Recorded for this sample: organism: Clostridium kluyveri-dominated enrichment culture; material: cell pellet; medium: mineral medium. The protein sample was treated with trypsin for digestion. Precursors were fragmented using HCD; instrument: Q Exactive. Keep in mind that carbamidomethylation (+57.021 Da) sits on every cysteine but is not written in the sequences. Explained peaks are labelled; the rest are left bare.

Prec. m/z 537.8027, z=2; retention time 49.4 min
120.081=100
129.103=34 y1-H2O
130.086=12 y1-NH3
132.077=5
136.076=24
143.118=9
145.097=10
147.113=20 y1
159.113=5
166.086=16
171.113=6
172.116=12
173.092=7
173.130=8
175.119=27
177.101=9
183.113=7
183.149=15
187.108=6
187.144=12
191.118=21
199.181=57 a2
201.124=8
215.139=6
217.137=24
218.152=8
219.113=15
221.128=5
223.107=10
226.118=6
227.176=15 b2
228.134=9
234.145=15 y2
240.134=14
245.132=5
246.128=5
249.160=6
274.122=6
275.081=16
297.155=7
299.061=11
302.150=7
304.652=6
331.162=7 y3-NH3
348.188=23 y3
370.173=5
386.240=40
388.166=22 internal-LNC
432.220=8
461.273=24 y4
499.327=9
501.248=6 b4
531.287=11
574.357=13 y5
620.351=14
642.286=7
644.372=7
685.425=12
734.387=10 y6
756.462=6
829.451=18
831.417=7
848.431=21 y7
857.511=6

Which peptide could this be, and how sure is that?
1. LLNCIINSK (prob. 99%)